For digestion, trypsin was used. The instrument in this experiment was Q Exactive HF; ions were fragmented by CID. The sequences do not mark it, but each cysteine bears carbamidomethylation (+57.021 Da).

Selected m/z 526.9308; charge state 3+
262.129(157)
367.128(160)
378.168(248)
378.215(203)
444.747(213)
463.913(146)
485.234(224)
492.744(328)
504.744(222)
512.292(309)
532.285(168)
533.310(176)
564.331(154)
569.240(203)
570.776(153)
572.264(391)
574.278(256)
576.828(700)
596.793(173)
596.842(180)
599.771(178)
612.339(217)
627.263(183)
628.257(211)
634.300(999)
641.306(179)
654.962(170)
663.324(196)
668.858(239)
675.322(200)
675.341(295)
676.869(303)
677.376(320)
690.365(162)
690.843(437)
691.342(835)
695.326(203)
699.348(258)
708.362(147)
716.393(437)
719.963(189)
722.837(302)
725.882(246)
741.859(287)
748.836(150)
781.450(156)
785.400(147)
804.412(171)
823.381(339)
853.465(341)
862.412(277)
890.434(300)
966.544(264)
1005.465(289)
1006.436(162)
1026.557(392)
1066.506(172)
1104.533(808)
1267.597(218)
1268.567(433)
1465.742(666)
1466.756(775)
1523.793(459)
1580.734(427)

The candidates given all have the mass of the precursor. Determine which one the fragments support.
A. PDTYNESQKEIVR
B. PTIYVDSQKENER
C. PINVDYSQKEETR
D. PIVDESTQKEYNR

The answer is B. b and y ions matched in the spectrum: 0 for A, 7 for B, 0 for C and 1 for D.

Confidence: confident
Peak labels: 675.341 -> y5, 890.434 -> y7, 1005.465 -> y8, 1104.533 -> y9, 1267.597 -> y10, 634.300 -> y10 2+, 690.843 -> y11 2+, 785.400 -> y6-H2O